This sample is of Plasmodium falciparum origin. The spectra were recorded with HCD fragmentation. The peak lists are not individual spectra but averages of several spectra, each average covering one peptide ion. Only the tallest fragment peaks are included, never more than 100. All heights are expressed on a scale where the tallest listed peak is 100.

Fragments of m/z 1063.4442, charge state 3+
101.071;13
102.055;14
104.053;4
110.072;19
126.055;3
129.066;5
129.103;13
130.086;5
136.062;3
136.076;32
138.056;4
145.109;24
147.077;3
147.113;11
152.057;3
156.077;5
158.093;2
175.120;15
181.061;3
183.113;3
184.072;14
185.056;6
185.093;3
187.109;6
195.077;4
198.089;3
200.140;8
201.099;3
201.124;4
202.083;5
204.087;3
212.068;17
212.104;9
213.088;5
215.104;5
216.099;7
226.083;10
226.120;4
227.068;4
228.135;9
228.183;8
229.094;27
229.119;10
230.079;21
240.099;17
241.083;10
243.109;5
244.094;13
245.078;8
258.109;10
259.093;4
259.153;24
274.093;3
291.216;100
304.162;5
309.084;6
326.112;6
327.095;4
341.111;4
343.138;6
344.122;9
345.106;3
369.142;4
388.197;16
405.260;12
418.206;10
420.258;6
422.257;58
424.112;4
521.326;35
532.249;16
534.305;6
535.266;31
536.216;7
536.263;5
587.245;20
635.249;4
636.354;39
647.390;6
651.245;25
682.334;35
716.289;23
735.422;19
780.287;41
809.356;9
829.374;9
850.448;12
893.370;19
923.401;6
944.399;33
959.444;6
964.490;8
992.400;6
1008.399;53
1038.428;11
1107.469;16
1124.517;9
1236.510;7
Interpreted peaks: [(291.216, "y1 +K[iTRAQ4plex]"), (422.257, "y2 +M"), (521.326, "y3 +V"), (636.354, "y4 +D"), (735.422, "y5 +V"), (850.448, "y6 +D"), (964.490, "y7 +N"), (1124.517, "y8 +C[Carbamidomethyl]"), (536.216, "b3 +[iTRAQ4plex]-M[Oxidation]DE"), (651.245, "b4 +D"), (780.287, "b5 +E"), (893.370, "b6 +I"), (1008.399, "b7 +D"), (1107.469, "b8 +V"), (1236.510, "b9 +E"), (587.245, "b4-CH4SO"), (716.289, "b5-CH4SO"), (829.374, "b6-CH4SO"), (944.399, "b7-CH4SO"), (343.138, "internal NNN"), (344.122, "internal NND"), (101.071, "imm Q"), (102.055, "imm E"), (104.053, "imm M"), (145.109, "intact tag")]
Possible peptides:
1. [iTRAQ4plex]-M[Oxidation]DEDEIDVEQENNNDNC[Carbamidomethyl]NDVDVMK[iTRAQ4plex] - 0.99
Mods: an iTRAQ 4-plex tag on the N-terminus, oxidation on M1, carbamidomethylation on C17 and an iTRAQ 4-plex tag on K24
Formula: C119[13C]6H198N34[15N]2O55S3
Explained intensity: 48%
Order not fixed by the main ion series: M1-E3, Q10-N16